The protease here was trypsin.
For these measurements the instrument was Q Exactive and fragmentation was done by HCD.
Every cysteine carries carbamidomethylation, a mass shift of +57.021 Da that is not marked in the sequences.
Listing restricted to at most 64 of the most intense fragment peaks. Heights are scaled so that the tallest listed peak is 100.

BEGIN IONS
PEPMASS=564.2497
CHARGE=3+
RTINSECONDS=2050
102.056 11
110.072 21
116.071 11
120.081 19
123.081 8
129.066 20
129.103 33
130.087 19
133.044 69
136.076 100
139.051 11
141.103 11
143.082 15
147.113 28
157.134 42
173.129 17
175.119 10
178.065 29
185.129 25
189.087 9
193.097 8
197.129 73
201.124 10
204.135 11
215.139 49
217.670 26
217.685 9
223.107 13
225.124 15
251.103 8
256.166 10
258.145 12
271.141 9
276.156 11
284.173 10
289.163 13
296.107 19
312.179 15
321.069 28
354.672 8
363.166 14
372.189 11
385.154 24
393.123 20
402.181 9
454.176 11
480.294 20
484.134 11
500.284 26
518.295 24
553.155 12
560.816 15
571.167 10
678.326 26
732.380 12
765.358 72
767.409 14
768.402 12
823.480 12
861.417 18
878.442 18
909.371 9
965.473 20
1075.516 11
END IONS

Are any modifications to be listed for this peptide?
Yes, report a diglycine remnant of ubiquitin on K10.

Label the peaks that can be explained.
y1 +K = 147.11; y2 +E = 276.16; y3 +K[+114.0429] = 518.30; y4 +C = 678.33; y5 +S = 765.36; y6 +I = 878.44; y7 +S = 965.47; y1-H2O = 129.10; y1-NH3 = 130.09; y2-H2O = 258.15; y3-H2O = 500.28; y6-NH3 = 861.42; b2-H2O = 225.12; b3-H2O = 385.15; a1 = 102.06; a2 = 215.14; internal CCY = 484.13; internal CCYS = 571.17; imm C(cam) = 133.04; imm Y = 136.08

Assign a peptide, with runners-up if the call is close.
EICCYSISCK[+114.0429]EK
Confidence: firm

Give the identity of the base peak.
What appears at m/z 136.076 is imm Y, namely the immonium ion of tyrosine.

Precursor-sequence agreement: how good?
With a calculated m/z of 564.2460, the error comes to +6.6 ppm.

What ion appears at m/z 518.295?
m/z 518.295 is y3: the last 3 residues (KEK), charge 1+.

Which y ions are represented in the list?
y1, y2, y3, y4, y5, y6 and y7.